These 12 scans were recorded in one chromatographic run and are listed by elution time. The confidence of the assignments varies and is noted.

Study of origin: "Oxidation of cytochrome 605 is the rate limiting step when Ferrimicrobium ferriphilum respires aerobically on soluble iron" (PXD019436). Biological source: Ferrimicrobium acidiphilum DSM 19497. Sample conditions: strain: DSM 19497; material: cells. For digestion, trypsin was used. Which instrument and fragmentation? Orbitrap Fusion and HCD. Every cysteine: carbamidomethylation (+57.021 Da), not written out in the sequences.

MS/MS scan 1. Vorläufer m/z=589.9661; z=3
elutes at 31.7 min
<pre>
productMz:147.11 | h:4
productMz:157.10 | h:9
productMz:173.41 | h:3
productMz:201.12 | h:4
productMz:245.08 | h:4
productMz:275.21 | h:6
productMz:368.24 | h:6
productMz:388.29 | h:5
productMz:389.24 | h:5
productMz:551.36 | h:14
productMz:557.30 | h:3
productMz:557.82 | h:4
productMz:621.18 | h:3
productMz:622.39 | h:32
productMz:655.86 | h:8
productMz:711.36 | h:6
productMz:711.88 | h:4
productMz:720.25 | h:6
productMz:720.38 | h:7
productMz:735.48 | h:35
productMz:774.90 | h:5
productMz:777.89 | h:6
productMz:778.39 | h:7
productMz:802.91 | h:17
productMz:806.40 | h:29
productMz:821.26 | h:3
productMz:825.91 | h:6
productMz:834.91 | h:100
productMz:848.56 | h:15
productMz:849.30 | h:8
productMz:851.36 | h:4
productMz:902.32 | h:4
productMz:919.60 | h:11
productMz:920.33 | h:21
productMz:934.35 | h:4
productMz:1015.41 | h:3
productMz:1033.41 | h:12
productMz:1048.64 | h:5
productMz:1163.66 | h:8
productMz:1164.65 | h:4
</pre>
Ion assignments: 147.11: y1; 157.10: b2; 245.08: internal-DE; 275.21: y2; 368.24: y6++; 388.29: y3; 551.36: y4; 622.39: y5; 655.86: y11++; 711.36: y12-H2O++; 720.25: b7; 720.38: y12++; 735.48: y6; 777.89: y13++; 778.39: y13++ isotope; 802.91: y15-CH4SO++; 806.40: y14++; 825.91: y15-H2O++; 834.91: y15++; 848.56: y7; 849.30: b8; 902.32: b9-H2O; 919.60: y8; 920.33: b9; 1015.41: b10-H2O; 1033.41: b10; 1048.64: y9; 1163.66: y10
Sequences that fit: {"VGGDEM[Oxidation]DEAIIAYIKK": "99%"}
Bonds covered: 15 of 15 | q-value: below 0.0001 | Protein: Cell shape-determining protein MreB (mreB1, A0A0D8FY42)

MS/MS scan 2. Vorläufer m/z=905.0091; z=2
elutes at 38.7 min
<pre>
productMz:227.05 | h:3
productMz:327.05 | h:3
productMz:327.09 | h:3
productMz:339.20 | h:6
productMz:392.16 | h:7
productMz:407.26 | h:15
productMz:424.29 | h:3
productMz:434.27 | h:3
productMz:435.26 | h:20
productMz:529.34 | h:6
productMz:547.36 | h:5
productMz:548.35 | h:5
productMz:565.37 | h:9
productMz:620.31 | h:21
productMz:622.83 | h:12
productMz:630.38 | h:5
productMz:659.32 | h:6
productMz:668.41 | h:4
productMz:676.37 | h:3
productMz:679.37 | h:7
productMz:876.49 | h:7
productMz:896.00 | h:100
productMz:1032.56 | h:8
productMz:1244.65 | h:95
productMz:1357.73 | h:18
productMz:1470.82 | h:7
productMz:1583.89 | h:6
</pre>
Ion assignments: 339.20: b3; 434.27: b4-H2O; 435.26: b4-NH3; 547.36: b5-H2O; 548.35: b5-NH3; 565.37: b5; 622.83: y12++; 659.32: y6-NH3; 676.37: y6; 679.37: y13++; 876.49: y8; 896.00: precursor-H2O++; 1032.56: y10; 1244.65: y12; 1357.73: y13; 1470.82: y14; 1583.89: y15
Sequences that fit: {"QPIILPDGVTVTIEGTR": "90%"}
Bonds covered: 7 of 16 | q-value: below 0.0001 | Protein: Large ribosomal subunit protein uL6 (rplF, A0A0D8FYR3)

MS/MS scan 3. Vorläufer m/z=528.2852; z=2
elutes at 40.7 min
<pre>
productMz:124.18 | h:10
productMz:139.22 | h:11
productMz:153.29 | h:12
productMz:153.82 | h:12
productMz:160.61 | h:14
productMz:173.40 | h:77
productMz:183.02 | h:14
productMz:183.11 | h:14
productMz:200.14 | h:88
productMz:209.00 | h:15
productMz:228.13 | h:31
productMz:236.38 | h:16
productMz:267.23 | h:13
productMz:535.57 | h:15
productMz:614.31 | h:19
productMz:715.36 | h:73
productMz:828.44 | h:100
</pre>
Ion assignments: 200.14: a2; 228.13: b2; 614.31: y5; 715.36: y6; 828.44: y7
Sequences that fit: {"NLLTSHGWK": "90%"}
Bonds covered: 3 of 8 | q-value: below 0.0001 | Protein: Bacterial extracellular solute-binding protein (FEAC_09250, A0A0D8FVB3)

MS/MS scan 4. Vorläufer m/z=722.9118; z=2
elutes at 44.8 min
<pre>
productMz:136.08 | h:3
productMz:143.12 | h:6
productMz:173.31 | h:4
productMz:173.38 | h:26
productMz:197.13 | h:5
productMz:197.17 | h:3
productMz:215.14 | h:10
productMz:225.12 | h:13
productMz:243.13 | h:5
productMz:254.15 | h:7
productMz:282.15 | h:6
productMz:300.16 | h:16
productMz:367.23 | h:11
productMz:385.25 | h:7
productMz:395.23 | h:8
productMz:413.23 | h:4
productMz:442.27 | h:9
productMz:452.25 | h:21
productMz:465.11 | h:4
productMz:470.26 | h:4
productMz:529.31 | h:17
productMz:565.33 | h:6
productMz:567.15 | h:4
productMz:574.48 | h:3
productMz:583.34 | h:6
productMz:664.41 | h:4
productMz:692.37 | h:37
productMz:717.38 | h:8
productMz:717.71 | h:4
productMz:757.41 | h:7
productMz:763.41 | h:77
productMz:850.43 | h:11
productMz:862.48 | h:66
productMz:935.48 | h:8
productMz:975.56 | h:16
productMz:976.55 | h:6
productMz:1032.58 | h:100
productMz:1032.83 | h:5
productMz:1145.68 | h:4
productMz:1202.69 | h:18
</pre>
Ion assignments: 136.08: immonium Y; 215.14: a2; 225.12: b2-H2O; 243.13: b2; 282.15: b3-H2O; 300.16: b3; 385.25: a4; 395.23: b4-H2O; 413.23: b4; 442.27: y4; 452.25: b5-H2O; 470.26: b5; 529.31: y5; 565.33: b6-H2O; 583.34: b6; 664.41: b7-H2O; 692.37: y6; 763.41: y7; 862.48: y8; 975.56: y9; 1032.58: y10; 1145.68: y11; 1202.69: y12
Sequences that fit: {"ELGIGLVAYSPLGR": "99%"}
Bonds covered: 9 of 13 | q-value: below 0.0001 | Protein: General stress protein 69 (yhdN3, A0A0D8FR33)

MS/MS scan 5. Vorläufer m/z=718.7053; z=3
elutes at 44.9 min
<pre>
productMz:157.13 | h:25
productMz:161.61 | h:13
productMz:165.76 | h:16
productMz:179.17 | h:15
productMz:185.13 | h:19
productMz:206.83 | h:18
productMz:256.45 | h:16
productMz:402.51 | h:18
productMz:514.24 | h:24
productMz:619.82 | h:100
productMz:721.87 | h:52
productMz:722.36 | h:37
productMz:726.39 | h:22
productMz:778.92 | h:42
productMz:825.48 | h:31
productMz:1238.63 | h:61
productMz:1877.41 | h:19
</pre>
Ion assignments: 157.13: a2; 185.13: b2; 514.24: y4; 619.82: y11++; 721.87: y13++; 726.39: y6; 1238.63: y11
Sequences that fit: {"ALEDGLLGFPGCVVVISHDR": "90%"}
Bonds covered: 5 of 19 | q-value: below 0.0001 | Protein: Energy-dependent translational throttle protein EttA (ettA, A0A0D8FU70)

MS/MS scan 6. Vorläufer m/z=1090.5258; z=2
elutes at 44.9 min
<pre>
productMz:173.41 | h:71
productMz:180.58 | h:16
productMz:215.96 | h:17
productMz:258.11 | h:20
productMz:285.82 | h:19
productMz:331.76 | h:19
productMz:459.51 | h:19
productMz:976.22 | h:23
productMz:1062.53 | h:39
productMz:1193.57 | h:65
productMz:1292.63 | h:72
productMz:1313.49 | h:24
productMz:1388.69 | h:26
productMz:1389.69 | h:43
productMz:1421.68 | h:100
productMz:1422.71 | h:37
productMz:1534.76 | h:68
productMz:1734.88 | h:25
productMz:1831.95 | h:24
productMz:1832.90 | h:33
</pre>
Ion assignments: 1062.53: y10; 1193.57: y11; 1292.63: y12; 1421.68: y13; 1534.76: y14; 1734.88: y16; 1831.95: y17
Sequences that fit: {"SCTPSLLEVMDDTTLAAVEK": "90%"}
Bonds covered: 7 of 19 | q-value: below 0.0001 | Protein: Putative FAD-linked oxidoreductase (FEAC_02110, A0A0D8FY07)

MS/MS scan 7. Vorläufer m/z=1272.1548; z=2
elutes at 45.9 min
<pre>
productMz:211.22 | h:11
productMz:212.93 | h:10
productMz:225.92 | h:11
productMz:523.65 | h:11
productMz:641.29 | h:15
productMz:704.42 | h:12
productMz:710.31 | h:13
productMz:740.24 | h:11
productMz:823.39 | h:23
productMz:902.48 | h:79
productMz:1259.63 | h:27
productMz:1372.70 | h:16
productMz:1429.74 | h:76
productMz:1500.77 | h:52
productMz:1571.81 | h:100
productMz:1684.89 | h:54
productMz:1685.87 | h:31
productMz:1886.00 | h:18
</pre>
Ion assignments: 641.29: b6-H2O; 902.48: y8; 1259.63: y11; 1372.70: y12; 1429.74: y13; 1500.77: y14; 1571.81: y15; 1684.89: y16
Sequences that fit: {"ETQQTASLIAAGLDELPSMEVIAR": "90%"}
Bonds covered: 7 of 23 | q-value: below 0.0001 | Protein: Glutamate decarboxylase (gadB, A0A0D8FW59)

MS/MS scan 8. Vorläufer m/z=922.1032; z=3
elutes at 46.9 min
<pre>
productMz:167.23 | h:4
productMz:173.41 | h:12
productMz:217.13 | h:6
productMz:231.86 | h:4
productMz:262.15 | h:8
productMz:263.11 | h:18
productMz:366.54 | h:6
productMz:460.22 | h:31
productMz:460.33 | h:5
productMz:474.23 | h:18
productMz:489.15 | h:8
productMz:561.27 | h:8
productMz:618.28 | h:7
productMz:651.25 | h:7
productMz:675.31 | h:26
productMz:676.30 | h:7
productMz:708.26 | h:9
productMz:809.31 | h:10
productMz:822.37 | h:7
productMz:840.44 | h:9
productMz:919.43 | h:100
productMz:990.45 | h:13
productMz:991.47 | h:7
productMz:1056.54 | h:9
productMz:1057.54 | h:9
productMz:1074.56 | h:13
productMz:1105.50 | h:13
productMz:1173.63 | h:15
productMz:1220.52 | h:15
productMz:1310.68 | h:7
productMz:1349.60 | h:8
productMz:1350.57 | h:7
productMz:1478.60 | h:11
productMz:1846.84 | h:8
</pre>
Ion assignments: 262.15: y2; 460.22: y9++; 474.23: y4; 489.15: internal-EEDD; 561.27: y5; 618.28: y6; 675.31: y7; 822.37: y8; 840.44: b9; 919.43: y9; 990.45: y10; 1056.54: b11-H2O; 1057.54: b11-H2O isotope; 1074.56: b11; 1105.50: y11; 1173.63: b12; 1220.52: y12; 1478.60: y14
Sequences that fit: {"AVSGPTDVLSFVIEEDDAPFGGSPDSR": "99%"}
Bonds covered: 14 of 26 | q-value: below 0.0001 | Protein: Endoribonuclease YbeY (ybeY, A0A0D8FUP2)

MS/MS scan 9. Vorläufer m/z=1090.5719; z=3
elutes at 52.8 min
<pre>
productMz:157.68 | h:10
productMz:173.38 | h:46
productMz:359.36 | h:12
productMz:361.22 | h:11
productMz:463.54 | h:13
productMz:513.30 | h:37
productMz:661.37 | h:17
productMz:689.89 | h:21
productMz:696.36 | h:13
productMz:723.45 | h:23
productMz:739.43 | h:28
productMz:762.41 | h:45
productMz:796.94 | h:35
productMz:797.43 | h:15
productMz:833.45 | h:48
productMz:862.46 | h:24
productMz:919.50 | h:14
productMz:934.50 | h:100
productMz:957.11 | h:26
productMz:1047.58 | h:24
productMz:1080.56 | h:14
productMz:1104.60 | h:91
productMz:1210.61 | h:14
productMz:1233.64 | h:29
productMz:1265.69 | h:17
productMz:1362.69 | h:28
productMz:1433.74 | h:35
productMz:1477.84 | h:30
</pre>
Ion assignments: 361.22: y3; 513.30: b5; 661.37: y6; 723.45: b7; 762.41: y7; 833.45: y8; 934.50: y9; 1047.58: y10; 1104.60: y11; 1233.64: y12; 1265.69: b12; 1362.69: y13; 1433.74: y14; 1477.84: b14
Sequences that fit: {"LISQAPISAQQQLVDMLAEEGITATQATVSR": "90%"}
Bonds covered: 14 of 30 | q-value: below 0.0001 | Protein: Arginine repressor (argR, A0A0D8FPX9)

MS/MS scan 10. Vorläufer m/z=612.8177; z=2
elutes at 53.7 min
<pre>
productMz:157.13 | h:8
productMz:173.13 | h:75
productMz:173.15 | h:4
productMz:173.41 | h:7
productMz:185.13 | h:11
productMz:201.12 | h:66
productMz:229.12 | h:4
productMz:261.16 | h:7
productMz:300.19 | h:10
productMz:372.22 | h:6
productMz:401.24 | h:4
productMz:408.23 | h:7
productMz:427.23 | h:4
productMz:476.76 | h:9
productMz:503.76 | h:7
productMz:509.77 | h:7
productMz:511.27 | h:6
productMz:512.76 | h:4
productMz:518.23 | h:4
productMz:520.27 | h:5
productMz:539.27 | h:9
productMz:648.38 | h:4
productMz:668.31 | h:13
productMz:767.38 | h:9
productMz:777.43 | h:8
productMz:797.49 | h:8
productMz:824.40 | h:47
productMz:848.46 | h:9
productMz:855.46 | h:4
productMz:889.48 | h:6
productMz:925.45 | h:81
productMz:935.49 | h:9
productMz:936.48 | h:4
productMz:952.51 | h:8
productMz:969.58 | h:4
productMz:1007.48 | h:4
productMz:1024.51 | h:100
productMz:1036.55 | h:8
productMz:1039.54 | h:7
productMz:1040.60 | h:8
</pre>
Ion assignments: 173.13: a2; 201.12: b2; 229.12: internal-VE; 261.16: y2; 300.19: b3; 401.24: b4; 408.23: y3; 503.76: y9-H2O++; 512.76: y9++; 539.27: y4; 668.31: y5; 767.38: y6; 824.40: y7; 925.45: y8; 1007.48: y9-NH3; 1024.51: y9
Sequences that fit: {"TVVTGVEMFNK": "99%"}
Bonds covered: 8 of 10 | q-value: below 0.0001 | Protein: Elongation factor Tu (tuf, A0A0D8FWX0)

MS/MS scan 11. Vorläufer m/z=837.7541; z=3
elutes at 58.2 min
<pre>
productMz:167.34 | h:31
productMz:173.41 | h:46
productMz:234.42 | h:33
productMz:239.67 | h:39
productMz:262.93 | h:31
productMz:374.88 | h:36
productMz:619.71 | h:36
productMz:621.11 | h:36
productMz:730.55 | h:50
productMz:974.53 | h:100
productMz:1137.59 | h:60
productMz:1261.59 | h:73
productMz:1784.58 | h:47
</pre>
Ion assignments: 974.53: y10; 1137.59: y11; 1261.59: b11
Sequences that fit: {"ELGYPVSWDVDLYGELLAVMGGK": "60%", "something else": "40%"}

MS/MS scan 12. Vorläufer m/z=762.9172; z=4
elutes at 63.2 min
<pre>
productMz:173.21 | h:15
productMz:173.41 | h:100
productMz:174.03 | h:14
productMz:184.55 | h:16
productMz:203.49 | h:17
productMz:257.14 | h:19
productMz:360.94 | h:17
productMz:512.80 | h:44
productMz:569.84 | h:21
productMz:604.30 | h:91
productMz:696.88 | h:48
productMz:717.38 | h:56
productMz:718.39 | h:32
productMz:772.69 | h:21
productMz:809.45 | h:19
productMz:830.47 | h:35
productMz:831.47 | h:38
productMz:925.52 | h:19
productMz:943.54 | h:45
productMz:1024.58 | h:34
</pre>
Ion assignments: 512.80: y10-H2O++; 604.30: y6; 717.38: y7; 830.47: y8; 831.47: y8 isotope; 925.52: y9-H2O; 943.54: y9; 1024.58: b10
Sequences that fit: {"LTIAQALNQALDSALAEDPAVIILGEDVGK": "60%", "something else": "40%"}